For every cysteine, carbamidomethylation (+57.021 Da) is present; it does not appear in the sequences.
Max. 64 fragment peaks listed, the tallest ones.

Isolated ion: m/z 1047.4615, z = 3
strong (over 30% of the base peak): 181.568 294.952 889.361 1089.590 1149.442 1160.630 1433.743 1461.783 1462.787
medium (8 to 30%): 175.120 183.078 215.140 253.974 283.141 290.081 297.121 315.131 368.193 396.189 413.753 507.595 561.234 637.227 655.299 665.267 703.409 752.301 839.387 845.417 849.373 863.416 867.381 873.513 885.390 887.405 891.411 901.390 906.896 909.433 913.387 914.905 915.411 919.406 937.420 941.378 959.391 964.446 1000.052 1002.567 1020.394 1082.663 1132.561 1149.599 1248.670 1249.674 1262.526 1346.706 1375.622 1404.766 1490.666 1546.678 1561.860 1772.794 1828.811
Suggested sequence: EANVM[Oxidation]SLECYVGPQGNLLEMHSSQCDR 99%
PTMs: oxidation on M5; Monoisotopic mass: 3139.3467 Da; Precursor error: +5.1 ppm; Intensity explained: 33%; Bond coverage: 13 of 26; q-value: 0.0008; Organism: Saccharomyces cerevisiae; Residues whose order the peaks leave open: E1-N3, V4-M5, S6-Y10, G12-Q14, G15-N16, S23-D26
What each peak is:
1149.44  y9
889.36  y7
915.41  y16++ isotope
1828.81  y16
1262.53  y10
1020.39  y8
752.30  y6
297.12  b3-H2O
914.91  y16++
175.12  y1
315.13  b3
1546.68  y13
1375.62  y11
964.45  y17++
183.08  b2-H2O
665.27  y5
396.19  b4-H2O
561.23  b5
283.14  int GPQ

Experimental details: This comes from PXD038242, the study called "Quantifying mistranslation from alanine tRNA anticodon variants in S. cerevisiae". Taxon: Saccharomyces cerevisiae. Recorded for this sample: material: cells; medium: medium lacking leucine and uracil. The digestion used trypsin. Instrument and fragmentation method: Orbitrap Eclipse, HCD.